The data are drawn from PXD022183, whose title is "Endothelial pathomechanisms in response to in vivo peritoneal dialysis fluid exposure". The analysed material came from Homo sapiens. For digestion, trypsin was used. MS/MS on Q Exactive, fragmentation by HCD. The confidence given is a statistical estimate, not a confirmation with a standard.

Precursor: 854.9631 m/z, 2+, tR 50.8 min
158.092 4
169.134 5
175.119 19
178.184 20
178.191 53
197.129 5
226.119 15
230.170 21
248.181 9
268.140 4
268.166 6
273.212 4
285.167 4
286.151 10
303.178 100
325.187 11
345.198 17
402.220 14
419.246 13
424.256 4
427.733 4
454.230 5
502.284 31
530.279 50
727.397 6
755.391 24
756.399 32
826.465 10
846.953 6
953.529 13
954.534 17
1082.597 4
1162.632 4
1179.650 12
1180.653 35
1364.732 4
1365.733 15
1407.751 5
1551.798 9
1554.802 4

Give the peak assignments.
ion	m/z
y1-NH3	158.092
int. VP-CO	169.134
y1	175.119
int. VP	197.129
int. QP	226.119
cleaved tag	230.170
int. PVA	268.166
y2-H2O	285.167
y2-NH3	286.151
y2	303.178
int. PQV	325.187
b1	345.198
b2	402.220
int. PQVV	424.256
int. PVAAD	454.230
a3	502.284
b3	530.279
a5	727.397
b5	755.391
y7	756.399
b7	953.529
y9	954.534
y10	1082.597
y11-NH3	1162.632
y11	1179.650
y13	1364.732

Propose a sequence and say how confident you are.
1) (tmt)-DGQPQVVPVAADQR | very strong, 99%

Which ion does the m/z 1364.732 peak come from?
The signal at m/z 1364.732 is annotated y13: the last 13 residues (GQPQVVPVAADQR), charge 1+.

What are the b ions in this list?
b1, b2, b3, b5 and b7.